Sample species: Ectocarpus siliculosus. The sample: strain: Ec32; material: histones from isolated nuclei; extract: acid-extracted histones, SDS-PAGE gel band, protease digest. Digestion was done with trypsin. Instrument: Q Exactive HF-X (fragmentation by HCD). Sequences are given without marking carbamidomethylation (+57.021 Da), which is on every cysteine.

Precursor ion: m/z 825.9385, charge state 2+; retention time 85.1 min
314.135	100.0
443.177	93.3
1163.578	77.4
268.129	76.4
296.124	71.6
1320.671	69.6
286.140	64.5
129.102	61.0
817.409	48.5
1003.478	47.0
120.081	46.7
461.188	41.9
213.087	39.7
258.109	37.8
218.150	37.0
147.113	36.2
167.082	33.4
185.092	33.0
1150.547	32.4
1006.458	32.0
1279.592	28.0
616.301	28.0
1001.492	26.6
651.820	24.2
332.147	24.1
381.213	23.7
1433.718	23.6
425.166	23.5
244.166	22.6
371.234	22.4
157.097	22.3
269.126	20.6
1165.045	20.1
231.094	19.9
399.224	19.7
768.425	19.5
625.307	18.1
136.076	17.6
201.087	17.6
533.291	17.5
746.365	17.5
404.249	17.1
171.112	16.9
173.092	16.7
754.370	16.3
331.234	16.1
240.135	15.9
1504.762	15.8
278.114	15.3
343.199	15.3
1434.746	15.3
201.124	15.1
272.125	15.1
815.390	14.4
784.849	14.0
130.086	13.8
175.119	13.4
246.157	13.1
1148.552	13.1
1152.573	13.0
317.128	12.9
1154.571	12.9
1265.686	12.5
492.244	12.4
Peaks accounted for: y1 +K = 147.113 | y2 +A = 218.150 | y3 +L = 331.234 | y14²⁺ = 768.425 | b7 = 815.390 | b9 +SV = 1001.492 | b10 +F = 1148.552 | b11²⁺ +T = 625.307 | b13 +AL = 1433.718 | b14 +A = 1504.762 | y1-H2O = 129.102 | y1-NH3 = 130.086 | y2-NH3 = 201.124 | b9-H2O²⁺ = 492.244 | b11-H2O²⁺ = 616.301 | b12-H2O²⁺ = 651.820 | Imm-F = 120.081
Peptide matches:
1. DVSREVESVFTALAK (99%)
Mods: none
Cleavages seen: 8 of 14
Protein: Uncharacterized protein (Esi_0161_0022, D7FLT4)
Residues: 7-21
Protein's organism: Ectocarpus siliculosus
Order not shown by the fragments: V2-E7, S8-V9